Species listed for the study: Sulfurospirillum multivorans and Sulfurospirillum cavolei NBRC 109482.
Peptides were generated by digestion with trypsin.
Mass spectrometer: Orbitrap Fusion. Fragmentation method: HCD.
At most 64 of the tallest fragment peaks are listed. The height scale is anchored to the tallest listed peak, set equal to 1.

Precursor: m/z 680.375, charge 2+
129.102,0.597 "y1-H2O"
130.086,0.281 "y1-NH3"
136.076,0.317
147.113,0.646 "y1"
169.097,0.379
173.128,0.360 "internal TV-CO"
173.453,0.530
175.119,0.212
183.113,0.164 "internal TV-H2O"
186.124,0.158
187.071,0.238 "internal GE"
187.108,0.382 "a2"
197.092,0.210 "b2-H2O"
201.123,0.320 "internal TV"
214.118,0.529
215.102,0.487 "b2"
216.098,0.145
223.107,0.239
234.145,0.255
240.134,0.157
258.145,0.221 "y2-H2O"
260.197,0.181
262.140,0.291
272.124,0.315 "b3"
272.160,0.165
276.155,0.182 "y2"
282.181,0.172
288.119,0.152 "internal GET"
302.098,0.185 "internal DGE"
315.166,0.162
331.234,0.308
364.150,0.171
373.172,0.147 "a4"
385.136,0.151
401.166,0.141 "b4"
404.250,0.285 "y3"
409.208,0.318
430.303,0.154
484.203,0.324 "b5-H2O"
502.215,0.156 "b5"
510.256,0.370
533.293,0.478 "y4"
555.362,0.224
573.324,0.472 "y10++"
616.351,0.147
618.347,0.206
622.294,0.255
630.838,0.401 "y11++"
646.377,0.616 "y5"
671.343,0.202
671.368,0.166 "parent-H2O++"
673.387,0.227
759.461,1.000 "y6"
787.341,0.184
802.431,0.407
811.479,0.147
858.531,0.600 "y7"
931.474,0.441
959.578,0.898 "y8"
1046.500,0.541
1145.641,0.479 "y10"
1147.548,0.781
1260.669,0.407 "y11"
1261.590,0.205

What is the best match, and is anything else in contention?
#1 VDGETVLIEKEK	high
Further peaks fit a co-eluting peptide: VNTDEEQDVAIK [z=2] - b2 214.118, y2 260.197, b3 315.166, y3 331.234, y4 430.303, y6 673.387, y7 802.431, y8 931.474, y9 1046.500, y10 1147.548, y11 1261.590